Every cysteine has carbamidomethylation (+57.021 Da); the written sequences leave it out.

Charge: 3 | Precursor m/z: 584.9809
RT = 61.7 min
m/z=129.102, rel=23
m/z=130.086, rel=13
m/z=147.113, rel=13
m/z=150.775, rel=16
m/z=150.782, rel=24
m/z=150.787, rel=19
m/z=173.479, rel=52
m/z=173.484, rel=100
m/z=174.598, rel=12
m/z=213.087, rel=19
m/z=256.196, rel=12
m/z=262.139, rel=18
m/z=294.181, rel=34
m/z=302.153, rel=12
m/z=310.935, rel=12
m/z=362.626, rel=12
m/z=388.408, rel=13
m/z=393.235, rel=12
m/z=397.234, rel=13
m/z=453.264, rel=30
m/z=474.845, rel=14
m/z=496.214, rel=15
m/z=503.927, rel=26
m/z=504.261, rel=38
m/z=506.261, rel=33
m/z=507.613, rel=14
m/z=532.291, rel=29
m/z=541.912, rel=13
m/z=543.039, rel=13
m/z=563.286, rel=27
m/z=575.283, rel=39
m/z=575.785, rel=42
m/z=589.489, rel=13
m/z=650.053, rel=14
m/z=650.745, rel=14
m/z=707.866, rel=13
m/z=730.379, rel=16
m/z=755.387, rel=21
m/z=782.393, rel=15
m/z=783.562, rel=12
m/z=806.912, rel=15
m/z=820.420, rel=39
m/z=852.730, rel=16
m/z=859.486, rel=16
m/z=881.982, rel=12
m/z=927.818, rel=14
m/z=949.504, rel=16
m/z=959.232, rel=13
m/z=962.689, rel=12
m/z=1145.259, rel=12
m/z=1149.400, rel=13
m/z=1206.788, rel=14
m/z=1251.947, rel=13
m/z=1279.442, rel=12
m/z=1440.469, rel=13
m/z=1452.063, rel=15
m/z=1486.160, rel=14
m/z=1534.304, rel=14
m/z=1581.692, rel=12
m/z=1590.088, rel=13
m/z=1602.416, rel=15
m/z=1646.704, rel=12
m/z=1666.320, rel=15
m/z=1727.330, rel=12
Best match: ASHAEKPLVGSVAPDFK
Certainty: 0.90
Modifications: none | Calculated mass: 1751.9206 Da | Mass error: +0.1 ppm | Share of listed intensity explained: 17% | Bonds covered: 6 of 16 | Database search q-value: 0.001 | Protein match: Peroxiredoxin (thioredoxin peroxidase, Q9FE86) | Location: 38-54 | Order taken from the database: A1-S2, H3-E5, K6-V9, G10-A13, P14-D15
Annotated peaks: 147.113 (y1 +K) | 294.181 (y2 +F) | 506.261 (y4 +PD) | 820.420 (y8) | 532.291 (y15+++) | 496.214 (b5) | 730.379 (b15++) | 129.102 (y1-H2O) | 130.086 (y1-NH3)

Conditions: Species: Chlamydomonas reinhardtii. Soluble mating secretome separated by SDS-PAGE, gel slices in-gel digested with trypsin; nanoUPLC C18 reversed-phase, 3-35% acetonitrile gradient, Orbitrap Fusion DDA; Mascot search. The sample: material: soluble secretome of mating gametes; extract: SDS-PAGE gel slice, tryptic digest. For digestion, trypsin was used. Note that the data were acquired on Orbitrap Fusion with HCD fragmentation.